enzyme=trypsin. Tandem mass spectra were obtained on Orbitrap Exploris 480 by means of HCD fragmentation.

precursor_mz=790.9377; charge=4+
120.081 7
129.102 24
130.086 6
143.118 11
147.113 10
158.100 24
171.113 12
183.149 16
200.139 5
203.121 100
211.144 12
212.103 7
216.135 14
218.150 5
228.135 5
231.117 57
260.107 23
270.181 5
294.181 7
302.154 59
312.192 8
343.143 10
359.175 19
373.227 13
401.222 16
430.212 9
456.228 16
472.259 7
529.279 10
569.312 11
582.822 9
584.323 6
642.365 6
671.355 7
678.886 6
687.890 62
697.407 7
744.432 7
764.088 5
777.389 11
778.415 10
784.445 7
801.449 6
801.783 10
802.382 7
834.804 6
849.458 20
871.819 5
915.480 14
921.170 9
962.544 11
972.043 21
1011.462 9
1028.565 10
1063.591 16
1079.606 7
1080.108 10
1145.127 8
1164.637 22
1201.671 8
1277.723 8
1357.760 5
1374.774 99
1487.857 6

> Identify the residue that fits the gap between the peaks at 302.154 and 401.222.
Peak-to-peak difference 99.068; matches valine (V), residue mass 99.068.

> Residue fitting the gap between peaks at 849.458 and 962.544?
The step is 113.086; leucine or isoleucine (L/I) has residue mass 113.084 and matches it.

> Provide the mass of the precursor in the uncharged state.
It comes to 3159.722 Da, via (m/z − 1.00728) × 4.

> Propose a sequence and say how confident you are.
MVAVMQVLMSKPNMLIPLTTLAERFGAAK
Confidence: high, 99%

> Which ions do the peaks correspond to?
120.081 → Imm-F
129.102 → y1-H2O
130.086 → y1-NH3
143.118 → VA-CO internal
147.113 → y1
171.113 → VA internal
183.149 → IP-CO internal
200.139 → y2-H2O
203.121 → a2
211.144 → IP internal
212.103 → PN internal
216.135 → SK internal
218.150 → y2
228.135 → QV internal
231.117 → b2
260.107 → MQ internal
270.181 → VAV internal
294.181 → PLT-H2O internal
302.154 → b3
312.192 → PLT internal
343.143 → PNM internal
359.175 → VMQ internal
373.227 → a4
401.222 → b4
430.212 → AVMQ internal
456.228 → PNML internal
472.259 → MQVL internal
569.312 → PNMLI internal
582.822 → y11^2
678.886 → y13-H2O^2
687.890 → y13^2
744.432 → y14^2
778.415 → y7
801.449 → y22^3
801.783 → y22^3 isotope
849.458 → y8
962.544 → y9
972.043 → y18^2
1063.591 → y10
1079.606 → y20^2
1080.108 → y20^2 isotope
1145.127 → y21^2
1164.637 → y11
1201.671 → y22^2
1277.723 → y12
1357.760 → y13-NH3
1374.774 → y13
1487.857 → y14

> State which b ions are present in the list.
b2, b3 and b4.

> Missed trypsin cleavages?
The chain stayed uncut after R24, which makes 1.

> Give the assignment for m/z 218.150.
The peak at m/z 218.150 belongs to y2, i.e. the last 2 residues (AK), charge 1+.